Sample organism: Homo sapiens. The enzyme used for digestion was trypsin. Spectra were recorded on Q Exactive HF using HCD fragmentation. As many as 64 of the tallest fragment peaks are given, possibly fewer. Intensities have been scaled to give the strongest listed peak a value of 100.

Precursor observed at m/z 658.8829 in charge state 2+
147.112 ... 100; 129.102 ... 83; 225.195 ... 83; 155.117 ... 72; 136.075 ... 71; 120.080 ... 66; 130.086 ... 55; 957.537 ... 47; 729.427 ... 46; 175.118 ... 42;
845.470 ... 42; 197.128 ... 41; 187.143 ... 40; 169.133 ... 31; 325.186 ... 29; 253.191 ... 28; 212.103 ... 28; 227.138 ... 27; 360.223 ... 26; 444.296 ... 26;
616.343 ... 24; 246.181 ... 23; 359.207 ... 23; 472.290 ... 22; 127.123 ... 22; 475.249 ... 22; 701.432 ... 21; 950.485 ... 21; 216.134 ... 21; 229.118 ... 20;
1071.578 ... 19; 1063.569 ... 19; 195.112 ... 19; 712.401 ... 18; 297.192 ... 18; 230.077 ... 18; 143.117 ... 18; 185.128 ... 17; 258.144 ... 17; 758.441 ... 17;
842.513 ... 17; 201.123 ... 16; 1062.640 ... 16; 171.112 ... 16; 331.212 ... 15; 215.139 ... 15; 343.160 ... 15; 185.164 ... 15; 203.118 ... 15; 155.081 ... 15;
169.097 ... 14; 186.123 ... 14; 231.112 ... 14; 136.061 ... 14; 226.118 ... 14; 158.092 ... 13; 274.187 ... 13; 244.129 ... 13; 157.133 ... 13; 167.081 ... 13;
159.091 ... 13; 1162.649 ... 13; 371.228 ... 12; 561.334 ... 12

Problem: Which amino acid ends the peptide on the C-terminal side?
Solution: Lysine (K)

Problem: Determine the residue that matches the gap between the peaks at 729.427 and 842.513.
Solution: The peaks are 113.086 apart, matching leucine or isoleucine (L/I) with residue mass 113.084.

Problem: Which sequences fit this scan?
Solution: [Delta:H(2)C(2)]-KGFLSGLLDNVK 0.85 / something else 0.15

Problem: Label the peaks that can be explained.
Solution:
imm F 120.080
a1 127.123
y1-18 129.102
y1-17 130.086
internal GL-28 143.117
y1 147.112
b1 155.117
internal GL 171.112
b2-17 195.112
internal LS 201.123
internal LD 229.118
internal DN 230.077
y2 246.181
internal LSG 258.144
a3 331.212
internal LDN 343.160
b3 359.207
y3 360.223
internal LSGL 371.228
a4 444.296
b4 472.290
y4 475.249
b6 616.343
a7 701.432
b7-17 712.401
b7 729.427
y7 758.441
b8 842.513
y8 845.470
b9 957.537
b10 1071.578
y11 1162.649

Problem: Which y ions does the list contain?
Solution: y1, y2, y3, y4, y7, y8 and y11.

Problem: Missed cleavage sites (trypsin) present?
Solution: The number of missed sites is 1: after K1.

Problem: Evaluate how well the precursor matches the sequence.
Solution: The calculated m/z comes out at 658.8823, for an error of +1.0 ppm.